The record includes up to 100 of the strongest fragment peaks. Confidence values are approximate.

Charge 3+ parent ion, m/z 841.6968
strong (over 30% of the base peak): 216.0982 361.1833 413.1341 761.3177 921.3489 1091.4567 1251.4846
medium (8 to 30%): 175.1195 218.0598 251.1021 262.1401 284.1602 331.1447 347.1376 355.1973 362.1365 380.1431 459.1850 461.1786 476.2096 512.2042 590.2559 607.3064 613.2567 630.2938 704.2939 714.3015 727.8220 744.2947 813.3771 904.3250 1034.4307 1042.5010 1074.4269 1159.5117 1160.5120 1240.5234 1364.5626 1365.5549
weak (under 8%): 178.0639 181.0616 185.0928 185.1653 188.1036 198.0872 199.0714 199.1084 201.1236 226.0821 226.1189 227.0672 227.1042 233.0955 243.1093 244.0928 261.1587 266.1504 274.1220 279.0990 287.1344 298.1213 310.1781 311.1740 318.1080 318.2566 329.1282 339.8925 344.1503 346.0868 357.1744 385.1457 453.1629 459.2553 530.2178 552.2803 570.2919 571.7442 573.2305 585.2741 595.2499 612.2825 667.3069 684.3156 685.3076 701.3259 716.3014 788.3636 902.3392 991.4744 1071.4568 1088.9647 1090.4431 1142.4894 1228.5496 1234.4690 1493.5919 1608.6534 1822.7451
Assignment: TNMPSVASQNQ(+0.98)LC(+57.02)GLC(+57.02)GNNDGER - 0.35 or TNMPSVASQN(+0.98)QLC(+57.02)GLC(+57.02)GNNDGER - 0.35 or TNMPSVASQ(+0.98)NQLC(+57.02)GLC(+57.02)GNNDGER - 0.30
The fragments leave the site open.
Neutral mass: 2522.069 Da
Identified fragments (top candidate):
175.1195,y1
361.1833,y3
476.2096,y4
590.2559,y5
704.2939,y6
761.3177,y7
921.3489,y8
461.1786,y8²⁺
1034.4307,y9
1091.4567,y10
1251.4846,y11
1364.5626,y12
1493.5919,y13
1822.7451,y16
1088.9647,y20²⁺
216.0982,b2
347.1376,b3
630.2938,b6
701.3259,b7
788.3636,b8
1159.5117,b11
287.1344,y2-NH3
344.1503,y3-NH3
459.1850,y4-NH3
573.2305,y5-NH3
744.2947,y7-NH3
904.3250,y8-NH3
1074.4269,y10-NH3
1234.4690,y11-NH3
198.0872,b2-H2O
199.0714,b2-NH3
329.1282,b3-H2O
612.2825,b6-H2O
613.2567,b6-NH3
1142.4894,b11-NH3
188.1036,a2
185.0928,int(PS)
218.0598,int(C(+57.02)G)
243.1093,int(QN)
244.0928,int(NQ(+0.98))
266.1504,int(PSV-H2O)
274.1220,int(LC(+57.02))
284.1602,int(PSV)
331.1447,int(LC(+57.02)G)
355.1973,int(PSVA)
357.1744,int(NQ(+0.98)L)
570.2919,int(PSVASQ)
1160.5120,b11 iso1
1365.5549,y12 iso1

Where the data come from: Proteins were proteolysed with trypsin. Fragmentation technique: HCD.